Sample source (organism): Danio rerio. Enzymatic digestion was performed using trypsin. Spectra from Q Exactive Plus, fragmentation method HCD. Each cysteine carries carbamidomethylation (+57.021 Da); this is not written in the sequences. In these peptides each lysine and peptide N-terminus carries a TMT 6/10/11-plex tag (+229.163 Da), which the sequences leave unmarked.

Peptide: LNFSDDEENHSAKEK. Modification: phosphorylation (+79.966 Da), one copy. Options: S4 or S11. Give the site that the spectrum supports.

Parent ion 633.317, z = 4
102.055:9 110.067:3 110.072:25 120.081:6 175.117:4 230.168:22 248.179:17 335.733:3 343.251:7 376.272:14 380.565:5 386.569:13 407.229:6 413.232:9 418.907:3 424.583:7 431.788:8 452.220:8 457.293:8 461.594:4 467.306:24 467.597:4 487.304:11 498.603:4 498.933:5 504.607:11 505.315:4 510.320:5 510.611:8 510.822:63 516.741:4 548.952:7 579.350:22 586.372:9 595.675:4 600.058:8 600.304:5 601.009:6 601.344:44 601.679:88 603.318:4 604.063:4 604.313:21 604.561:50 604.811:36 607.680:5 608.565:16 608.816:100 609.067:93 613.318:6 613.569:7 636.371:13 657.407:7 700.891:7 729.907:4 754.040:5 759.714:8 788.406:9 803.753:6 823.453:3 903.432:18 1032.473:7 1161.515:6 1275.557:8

On the basis of y5²⁺ at 510.822, y6²⁺ at 579.350 and y7²⁺ at 636.371, the site that fits is S4, not S11. The site turns out to be S4: LNFS[+79.9663]DDEENHSAKEK.

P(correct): 99%
Peak labels: 102.055 = Imm-E; 110.072 = Imm-H; 120.081 = Imm-F; 230.168 = cleaved tag; 343.251 = b1; 376.272 = y1; 386.569 = y6³⁺; 424.583 = y7³⁺; 431.788 = y3²⁺; 457.293 = b2; 467.306 = y4²⁺; 467.597 = y8³⁺; 487.304 = y2-H2O; 505.315 = y2; 510.611 = y9³⁺; 510.822 = y5²⁺; 548.952 = y10³⁺; 579.350 = y6²⁺; 608.816 = parent-H3PO4⁴⁺; 609.067 = parent-H3PO4⁴⁺ iso1; 636.371 = y7²⁺; 700.891 = y8²⁺; 788.406 = b5-H3PO4; 903.432 = b6-H3PO4; 1032.473 = b7-H3PO4; 1161.515 = b8-H3PO4; 1275.557 = b9-H3PO4